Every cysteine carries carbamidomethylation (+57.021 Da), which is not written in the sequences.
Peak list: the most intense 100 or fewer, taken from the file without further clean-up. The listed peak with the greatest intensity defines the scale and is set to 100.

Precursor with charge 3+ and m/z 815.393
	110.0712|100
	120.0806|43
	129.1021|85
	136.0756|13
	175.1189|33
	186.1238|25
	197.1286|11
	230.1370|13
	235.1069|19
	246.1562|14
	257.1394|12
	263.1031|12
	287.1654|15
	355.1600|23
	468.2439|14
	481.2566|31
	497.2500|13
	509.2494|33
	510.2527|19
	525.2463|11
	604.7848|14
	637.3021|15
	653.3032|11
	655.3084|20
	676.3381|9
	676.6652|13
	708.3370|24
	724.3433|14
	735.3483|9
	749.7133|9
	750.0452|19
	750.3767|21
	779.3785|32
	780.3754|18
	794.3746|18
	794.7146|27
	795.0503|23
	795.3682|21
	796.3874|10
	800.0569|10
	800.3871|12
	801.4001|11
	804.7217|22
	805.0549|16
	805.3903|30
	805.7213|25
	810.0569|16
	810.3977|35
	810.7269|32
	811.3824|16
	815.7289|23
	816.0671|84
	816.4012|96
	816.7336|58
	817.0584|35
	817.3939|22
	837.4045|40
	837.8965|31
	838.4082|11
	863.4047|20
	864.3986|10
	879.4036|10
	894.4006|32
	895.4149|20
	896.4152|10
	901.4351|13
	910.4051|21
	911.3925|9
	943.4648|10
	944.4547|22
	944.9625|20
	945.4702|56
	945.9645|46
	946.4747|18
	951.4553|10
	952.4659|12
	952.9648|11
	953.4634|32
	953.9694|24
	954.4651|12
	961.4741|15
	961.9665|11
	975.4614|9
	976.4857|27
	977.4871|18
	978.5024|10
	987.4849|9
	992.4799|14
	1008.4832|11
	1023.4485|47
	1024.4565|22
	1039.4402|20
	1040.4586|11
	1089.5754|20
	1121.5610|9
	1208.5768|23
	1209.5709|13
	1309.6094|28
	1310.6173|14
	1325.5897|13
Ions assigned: -
Assignment: unidentified
Observed mass: 2443.157 Da

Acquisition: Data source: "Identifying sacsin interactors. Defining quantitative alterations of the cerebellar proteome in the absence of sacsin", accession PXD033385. Species in the dataset: Homo sapiens and Mus musculus. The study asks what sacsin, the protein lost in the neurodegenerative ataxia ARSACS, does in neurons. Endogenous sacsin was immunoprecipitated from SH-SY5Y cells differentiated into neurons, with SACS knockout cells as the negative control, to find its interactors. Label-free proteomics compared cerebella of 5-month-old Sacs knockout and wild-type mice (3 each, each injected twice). Sample conditions: strain: C57BL/6; material: cerebellum; genotype: Sacs knockout; extract: whole tissue lysate (8 M urea); method: Orbitrap Exploris 480. Enzymatic digestion was performed using trypsin. Fragmentation by HCD.